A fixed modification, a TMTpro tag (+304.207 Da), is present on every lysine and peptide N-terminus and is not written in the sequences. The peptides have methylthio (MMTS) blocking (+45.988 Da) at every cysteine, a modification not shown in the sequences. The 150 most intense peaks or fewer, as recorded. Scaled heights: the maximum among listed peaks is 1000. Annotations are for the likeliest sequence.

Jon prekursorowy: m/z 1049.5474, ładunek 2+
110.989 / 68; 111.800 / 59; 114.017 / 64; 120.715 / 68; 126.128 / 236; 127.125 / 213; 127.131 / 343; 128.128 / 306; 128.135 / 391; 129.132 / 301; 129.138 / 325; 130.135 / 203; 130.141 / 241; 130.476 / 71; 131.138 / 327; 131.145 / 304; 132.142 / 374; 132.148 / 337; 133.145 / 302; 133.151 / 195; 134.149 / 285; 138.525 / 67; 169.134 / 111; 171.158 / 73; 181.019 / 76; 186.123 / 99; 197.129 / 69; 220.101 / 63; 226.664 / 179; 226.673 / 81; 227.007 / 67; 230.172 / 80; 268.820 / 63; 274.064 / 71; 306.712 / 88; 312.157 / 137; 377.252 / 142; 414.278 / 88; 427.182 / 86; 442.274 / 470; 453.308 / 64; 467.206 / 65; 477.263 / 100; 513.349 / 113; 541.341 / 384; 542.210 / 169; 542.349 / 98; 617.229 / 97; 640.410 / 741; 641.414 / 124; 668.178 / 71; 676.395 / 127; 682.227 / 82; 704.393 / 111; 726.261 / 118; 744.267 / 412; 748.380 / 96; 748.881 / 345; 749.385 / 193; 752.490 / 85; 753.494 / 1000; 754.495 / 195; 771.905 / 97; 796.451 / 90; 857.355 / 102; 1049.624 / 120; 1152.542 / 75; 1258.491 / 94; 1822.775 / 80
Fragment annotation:
126.128,tag reporter
127.125,tag reporter
127.131,tag reporter
128.128,tag reporter
128.135,tag reporter
129.132,tag reporter
129.138,tag reporter
130.135,tag reporter
130.141,tag reporter
131.138,tag reporter
131.145,tag reporter
132.142,tag reporter
132.148,tag reporter
133.145,tag reporter
133.151,tag reporter
134.149,tag reporter
169.134,internal PV-28
197.129,internal PV
312.157,internal PVD
414.278,a1
427.182,internal PVDD
442.274,b1
513.349,a2
541.341,b2
542.210,internal PVDDD
542.349,b2 iso1
640.410,b3
641.414,b3 iso1
748.881,b11^2
749.385,b11^2 iso1
753.494,b4
754.495,b4 iso1
Top candidate: HVVLPVDDDSDLNVVAS
Match confidence: 65%
Other contenders: none in contention
Observed mass: 2097.080 Da

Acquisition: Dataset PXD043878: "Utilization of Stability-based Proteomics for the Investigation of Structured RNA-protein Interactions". Sampled organism(s): Homo sapiens. The sample: strain: LNCaP; material: nuclear lysate. Protease: trypsin. Acquired on Orbitrap Exploris 480 with HCD.